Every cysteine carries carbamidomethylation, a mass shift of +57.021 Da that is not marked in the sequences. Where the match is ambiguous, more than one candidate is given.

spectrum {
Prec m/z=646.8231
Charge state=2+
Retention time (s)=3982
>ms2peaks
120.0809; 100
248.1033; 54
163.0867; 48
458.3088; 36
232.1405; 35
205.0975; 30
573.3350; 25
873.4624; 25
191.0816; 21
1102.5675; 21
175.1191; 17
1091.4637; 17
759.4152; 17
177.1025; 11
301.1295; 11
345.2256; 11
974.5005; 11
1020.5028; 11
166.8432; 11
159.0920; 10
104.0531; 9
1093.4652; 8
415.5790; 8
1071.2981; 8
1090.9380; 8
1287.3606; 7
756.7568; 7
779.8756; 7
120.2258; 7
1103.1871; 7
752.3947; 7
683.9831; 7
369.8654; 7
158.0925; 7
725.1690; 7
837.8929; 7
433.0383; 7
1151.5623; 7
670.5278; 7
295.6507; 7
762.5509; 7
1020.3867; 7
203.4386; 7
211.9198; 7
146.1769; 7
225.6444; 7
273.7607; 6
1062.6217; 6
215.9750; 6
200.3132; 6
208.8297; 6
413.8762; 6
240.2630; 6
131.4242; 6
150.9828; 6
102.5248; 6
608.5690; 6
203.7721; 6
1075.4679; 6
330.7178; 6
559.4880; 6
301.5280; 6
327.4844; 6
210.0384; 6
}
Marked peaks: [(175.1191, "y1"), (232.1405, "y2"), (345.2256, "y3"), (458.3088, "y4"), (573.3350, "y5"), (759.4152, "y6"), (873.4624, "y7"), (974.5005, "y8"), (1102.5675, "y10"), (191.0816, "b1"), (248.1033, "b2"), (158.0925, "y1-NH3"), (301.1295, "b3-H2O"), (163.0867, "a1"), (120.0809, "imm. F"), (159.0920, "imm. W")]
Assignment: (carb)-FGATNWDLIGR
P(correct): 99%
Other contenders: none close
Modified residues: carbamylation on the N-terminus | Chemical formula: C58H85N17O17 | Matched intensity: 55% | Organism: Homo sapiens | Order not shown by the fragments: none

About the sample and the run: Biological source: Homo sapiens. Fragmented by HCD.